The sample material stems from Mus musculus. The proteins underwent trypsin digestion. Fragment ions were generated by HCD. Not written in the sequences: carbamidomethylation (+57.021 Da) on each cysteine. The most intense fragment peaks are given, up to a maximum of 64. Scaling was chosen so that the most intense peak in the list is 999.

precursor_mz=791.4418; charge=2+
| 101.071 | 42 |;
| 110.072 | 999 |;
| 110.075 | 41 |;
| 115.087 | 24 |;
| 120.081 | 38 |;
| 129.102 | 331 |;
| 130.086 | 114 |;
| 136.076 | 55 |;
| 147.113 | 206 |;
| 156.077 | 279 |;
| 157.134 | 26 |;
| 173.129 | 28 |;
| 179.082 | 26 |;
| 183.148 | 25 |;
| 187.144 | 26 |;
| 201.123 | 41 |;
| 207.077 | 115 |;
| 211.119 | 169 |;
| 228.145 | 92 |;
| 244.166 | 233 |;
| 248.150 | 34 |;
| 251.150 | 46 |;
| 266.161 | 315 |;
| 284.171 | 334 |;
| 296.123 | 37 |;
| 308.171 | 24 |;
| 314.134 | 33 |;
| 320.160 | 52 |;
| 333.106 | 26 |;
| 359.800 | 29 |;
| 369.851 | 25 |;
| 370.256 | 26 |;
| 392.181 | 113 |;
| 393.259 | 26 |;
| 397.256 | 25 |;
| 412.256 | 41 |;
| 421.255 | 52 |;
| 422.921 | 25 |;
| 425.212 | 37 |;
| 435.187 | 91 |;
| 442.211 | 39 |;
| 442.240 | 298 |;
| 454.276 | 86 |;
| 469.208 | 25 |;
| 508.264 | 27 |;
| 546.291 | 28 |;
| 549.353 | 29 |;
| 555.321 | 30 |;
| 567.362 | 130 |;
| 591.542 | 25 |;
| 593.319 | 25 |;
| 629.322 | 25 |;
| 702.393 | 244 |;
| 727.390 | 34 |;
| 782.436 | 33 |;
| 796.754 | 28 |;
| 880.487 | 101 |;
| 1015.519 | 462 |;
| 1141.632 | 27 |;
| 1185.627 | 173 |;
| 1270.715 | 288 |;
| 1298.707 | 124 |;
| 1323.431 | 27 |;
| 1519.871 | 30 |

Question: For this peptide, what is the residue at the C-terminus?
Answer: Lysine (K)

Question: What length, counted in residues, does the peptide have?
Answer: 14 amino acid residues.

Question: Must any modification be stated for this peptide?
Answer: No.

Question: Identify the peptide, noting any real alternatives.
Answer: ARVDLFPTDIGLHK [99%]

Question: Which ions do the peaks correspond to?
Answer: immonium H 110.072; immonium F 120.081; y1-H2O 129.102; y1-NH3 130.086; y1 147.113; b2-NH3 211.119; b2 228.145; internal LH 251.150; y2-H2O 266.161; y2 284.171; internal PTD-H2O 296.123; internal GLH 308.171; internal PTD 314.134; y3 397.256; internal IGLH 421.255; b4-NH3 425.212; b4 442.240; y4 454.276; b9²⁺ 508.264; b5 555.321; y5 567.362; b11²⁺ 593.319; b6 702.393; precursor-H2O²⁺ 782.436; y8 880.487; b9 1015.519; b11 1185.627; a12 1270.715; b12 1298.707

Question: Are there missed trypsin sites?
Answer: Missed sites: 1, after R2.

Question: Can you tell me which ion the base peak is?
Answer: m/z 110.072 is immonium H: the immonium ion of histidine.